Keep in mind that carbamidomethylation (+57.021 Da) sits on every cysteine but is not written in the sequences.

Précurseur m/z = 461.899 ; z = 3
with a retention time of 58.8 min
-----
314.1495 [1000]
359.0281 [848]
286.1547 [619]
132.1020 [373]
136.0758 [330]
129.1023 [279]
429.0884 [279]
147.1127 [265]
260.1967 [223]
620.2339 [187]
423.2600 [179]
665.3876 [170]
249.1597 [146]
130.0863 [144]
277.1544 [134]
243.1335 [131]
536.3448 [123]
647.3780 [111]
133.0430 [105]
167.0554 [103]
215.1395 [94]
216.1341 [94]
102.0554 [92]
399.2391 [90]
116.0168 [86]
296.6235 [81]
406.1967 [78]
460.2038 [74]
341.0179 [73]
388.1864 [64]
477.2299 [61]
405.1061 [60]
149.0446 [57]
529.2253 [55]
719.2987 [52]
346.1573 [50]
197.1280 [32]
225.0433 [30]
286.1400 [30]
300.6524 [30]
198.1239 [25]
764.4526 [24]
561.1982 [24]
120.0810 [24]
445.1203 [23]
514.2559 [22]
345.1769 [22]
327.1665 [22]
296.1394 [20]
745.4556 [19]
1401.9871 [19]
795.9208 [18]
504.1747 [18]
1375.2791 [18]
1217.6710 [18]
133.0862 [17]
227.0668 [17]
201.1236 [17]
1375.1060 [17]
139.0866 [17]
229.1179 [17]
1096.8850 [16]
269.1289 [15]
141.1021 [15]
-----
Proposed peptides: {"SKEDCVEIYIK": "99%"}
Mods: only the fixed ones
Calculated mass: 1382.6752 Da
Backbone bonds with an ion: 9 of 10
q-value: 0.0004
From protein: Selectin L (SELL, F7E0Z9)
Protein positions: 124-134
Taxon: Equus caballus
Measured neutral mass: 1382.675 Da
Stretches of unproven order: S1-K2
Fragment ions: 102.06 = immonium E, 129.10 = y1-H2O, 130.09 = y1-NH3, 133.04 = immonium C(cam), 136.08 = immonium Y, 147.11 = y1, 198.12 = b2-H2O, 216.13 = b2, 260.20 = y2, 327.17 = b3-H2O, 345.18 = b3, 388.19 = internal EIY-H2O, 405.11 = internal EDC, 406.20 = internal EIY, 423.26 = y3, 460.20 = b4, 504.17 = internal EDCV, 536.34 = y4, 620.23 = b5, 647.38 = y5-H2O, 665.39 = y5, 719.30 = b6, 764.45 = y6

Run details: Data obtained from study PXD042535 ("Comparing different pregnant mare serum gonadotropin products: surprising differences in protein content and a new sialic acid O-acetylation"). The sample material stems from Equus caballus. Experimental condition: material: pregnant mare serum gonadotropin product; product: company D. Proteins were subjected to digestion with trypsin. Analysis was carried out on Q Exactive.